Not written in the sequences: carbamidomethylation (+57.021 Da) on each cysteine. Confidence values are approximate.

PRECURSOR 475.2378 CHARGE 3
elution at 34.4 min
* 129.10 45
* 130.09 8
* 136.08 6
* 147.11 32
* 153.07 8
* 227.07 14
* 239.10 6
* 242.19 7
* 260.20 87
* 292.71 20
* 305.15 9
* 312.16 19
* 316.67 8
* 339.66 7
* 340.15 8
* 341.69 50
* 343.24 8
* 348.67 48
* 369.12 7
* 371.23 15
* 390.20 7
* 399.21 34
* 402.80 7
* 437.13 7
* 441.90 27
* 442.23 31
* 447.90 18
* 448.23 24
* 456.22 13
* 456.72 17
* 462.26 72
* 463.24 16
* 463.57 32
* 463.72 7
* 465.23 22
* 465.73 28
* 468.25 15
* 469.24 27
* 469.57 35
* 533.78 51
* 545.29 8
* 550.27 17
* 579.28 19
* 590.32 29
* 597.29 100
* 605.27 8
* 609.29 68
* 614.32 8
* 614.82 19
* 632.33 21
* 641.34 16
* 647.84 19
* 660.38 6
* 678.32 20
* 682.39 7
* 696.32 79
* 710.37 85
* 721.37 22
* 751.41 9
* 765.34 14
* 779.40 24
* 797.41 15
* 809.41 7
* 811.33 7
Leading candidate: EDIKEISM(ox)SDLK, confident, 99%
Modified residues: oxidation on M8; Elemental formula: C59H102N14O24S; Calculated monoisotopic mass: 1422.6912 Da; Precursor error: +0.3 ppm; Intensity explained: 60%; Cleavages seen: 9 of 11; Taxon: Homo sapiens; Observed mass: 1422.692 Da
Interpreted peaks:
- 129.10: y1-18
- 130.09: y1-17
- 147.11: y1
- 227.07: b2-18
- 242.19: y2-18
- 260.20: y2
- 305.15: y5^2
- 316.67: y6-64^2
- 339.66: y6-18^2
- 340.15: b3-18
- 348.67: y6^2
- 371.23: internal IKE
- 399.21: b7-18^2
- 437.13: internal SM(ox)SD
- 462.26: y4
- 468.25: b4-18
- 533.78: y9^2
- 545.29: y5-64
- 590.32: y10^2
- 597.29: b5-18
- 609.29: y5
- 632.33: y6-64
- 647.84: y11^2
- 678.32: y6-18
- 696.32: y6
- 710.37: b6-18
- 797.41: b7-18
- 809.41: y7

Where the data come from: Sample from Homo sapiens. Digestion protease: trypsin. For these spectra the fragmentation method was HCD.